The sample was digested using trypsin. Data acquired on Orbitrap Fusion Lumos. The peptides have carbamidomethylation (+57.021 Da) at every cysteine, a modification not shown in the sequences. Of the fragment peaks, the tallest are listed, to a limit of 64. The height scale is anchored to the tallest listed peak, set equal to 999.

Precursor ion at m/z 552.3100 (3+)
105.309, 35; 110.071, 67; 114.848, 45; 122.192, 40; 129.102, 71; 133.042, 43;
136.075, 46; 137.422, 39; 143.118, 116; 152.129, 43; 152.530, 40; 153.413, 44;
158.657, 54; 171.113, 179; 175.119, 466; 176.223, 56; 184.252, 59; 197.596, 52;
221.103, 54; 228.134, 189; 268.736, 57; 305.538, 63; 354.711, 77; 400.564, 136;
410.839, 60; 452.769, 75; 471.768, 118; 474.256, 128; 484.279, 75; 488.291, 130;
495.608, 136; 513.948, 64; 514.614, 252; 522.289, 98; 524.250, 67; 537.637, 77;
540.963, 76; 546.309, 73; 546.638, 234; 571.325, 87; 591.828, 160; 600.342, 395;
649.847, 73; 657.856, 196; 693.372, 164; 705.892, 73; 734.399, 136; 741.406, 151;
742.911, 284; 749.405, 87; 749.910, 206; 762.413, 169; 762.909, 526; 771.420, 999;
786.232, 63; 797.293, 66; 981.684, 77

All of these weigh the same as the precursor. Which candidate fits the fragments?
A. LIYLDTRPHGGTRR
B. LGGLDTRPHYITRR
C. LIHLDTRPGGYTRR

Answer: B

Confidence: 99%
Assigned peaks:
| m/z | ion |
|---|---|
| 110.071 | imm. H |
| 136.075 | imm. Y |
| 143.118 | a2+ |
| 171.113 | b2+ |
| 175.119 | y1+ |
| 228.134 | b3+ |
| 354.711 | y5++ |
| 471.768 | y7++ |
| 474.256 | b9++ |
| 495.608 | y12+++ |
| 514.614 | y13+++ |
| 546.309 | precursor-H2O+++ |
| 546.638 | precursor-NH3+++ |
| 591.828 | y9-NH3++ |
| 600.342 | y9++ |
| 657.856 | y10++ |
| 705.892 | y11-NH3++ |
| 734.399 | y12-NH3++ |
| 742.911 | y12++ |
| 762.413 | y13-H2O++ |
| 762.909 | y13-NH3++ |
| 771.420 | y13++ |